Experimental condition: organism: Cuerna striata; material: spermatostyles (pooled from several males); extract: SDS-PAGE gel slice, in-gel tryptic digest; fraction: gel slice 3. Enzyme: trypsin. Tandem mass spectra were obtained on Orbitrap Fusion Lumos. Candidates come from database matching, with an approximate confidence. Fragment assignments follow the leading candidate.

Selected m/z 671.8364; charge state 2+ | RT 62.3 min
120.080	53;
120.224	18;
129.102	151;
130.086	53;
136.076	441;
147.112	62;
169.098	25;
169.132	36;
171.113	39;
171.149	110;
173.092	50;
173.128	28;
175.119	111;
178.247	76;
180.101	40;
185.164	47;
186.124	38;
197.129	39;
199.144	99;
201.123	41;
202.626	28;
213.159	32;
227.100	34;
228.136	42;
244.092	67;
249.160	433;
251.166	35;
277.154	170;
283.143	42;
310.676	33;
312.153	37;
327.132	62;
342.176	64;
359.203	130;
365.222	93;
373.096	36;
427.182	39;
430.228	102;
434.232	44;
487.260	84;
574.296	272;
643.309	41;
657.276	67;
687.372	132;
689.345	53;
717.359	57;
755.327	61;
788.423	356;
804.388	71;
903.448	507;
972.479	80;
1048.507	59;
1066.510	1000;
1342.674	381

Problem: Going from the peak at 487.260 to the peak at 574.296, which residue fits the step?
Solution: Difference 87.036, in line with serine (S) (residue mass 87.032).

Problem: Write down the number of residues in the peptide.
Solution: 11 amino acid residues.

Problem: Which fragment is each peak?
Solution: 175.12 = y1; 359.20 = y3; 487.26 = y4; 574.30 = y5; 687.37 = y6; 788.42 = y7; 903.45 = y8; 1066.51 = y9; 277.15 = b2; 342.18 = y3-NH3; 1048.51 = y9-H2O; 249.16 = a2; 173.13 = int LS-CO; 201.12 = int LS; 327.13 = int YY; 136.08 = immonium Y

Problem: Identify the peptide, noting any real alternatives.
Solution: LYYDTLSQPSR
Conf.: 0.99
Close rivals: none close
Further peaks fit a co-eluting peptide: VVATPASWTPGEK (2+, m/z 671.85): 147.11 = y1; 199.14 = b2; 430.23 = y4; 717.36 = y6; 804.39 = y7; 972.48 = y9